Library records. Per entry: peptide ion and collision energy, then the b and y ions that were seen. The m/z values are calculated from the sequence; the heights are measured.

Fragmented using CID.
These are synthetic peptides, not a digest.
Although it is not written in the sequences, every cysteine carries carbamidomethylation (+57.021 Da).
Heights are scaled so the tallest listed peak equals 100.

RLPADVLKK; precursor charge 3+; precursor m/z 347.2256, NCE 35
138.108 1 y2++
147.113 15 y1
184.126 20 b3++
194.650 4 y3++
219.645 1 b4++
244.184 90 y4++
270.192 63 b2
275.208 17 y2
277.158 16 b5++
301.697 17 y5++
326.692 7 b6++
367.245 1 b3
383.235 2 b7++
385.742 4 y7++
388.292 79 y3
438.282 33 b4
442.284 9 y8++
487.360 27 y4
553.309 100 b5
602.387 23 y5
652.378 11 b6
673.424 3 y6
765.462 3 b7
770.477 1 y7

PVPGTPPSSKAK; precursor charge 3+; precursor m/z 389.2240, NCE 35
147.113 1 y1
197.128 22 b2
217.142 1 y4++
218.150 1 y2
294.181 1 b3
309.184 1 y6++
346.245 1 y3
351.203 1 b4
357.711 14 y7++
408.235 1 y8++
433.277 1 y4
436.745 1 y9++
452.250 4 b5
485.272 100 y10++
510.280 1 b11++
520.309 2 y5
549.303 1 b6
617.362 4 y6
714.414 2 y7
733.388 1 b8
815.462 1 y8
872.484 1 y9

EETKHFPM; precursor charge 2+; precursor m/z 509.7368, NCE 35
150.058 1 y1
247.111 100 y2
259.092 5 b2
266.123 3 y4++
313.151 1 b5++
360.140 45 b3
380.694 22 y6++
386.685 61 b6++
394.180 25 y3
435.211 19 b7++
445.215 21 y7++
488.235 4 b4
531.238 5 y4
625.294 4 b5
659.333 12 y5
760.381 16 y6
772.362 57 b6
869.415 9 b7
889.424 1 y7

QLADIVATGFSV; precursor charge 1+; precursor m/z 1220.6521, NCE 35
409.208 1 y4
428.214 3 b4
510.256 6 y5
541.298 6 b5
581.293 14 y6
640.366 23 b6
680.361 17 y7
711.404 22 b7
793.445 7 y8
812.451 30 b8
869.473 32 b9
908.472 3 y9
979.509 4 y10
1016.541 100 b10
1103.573 78 b11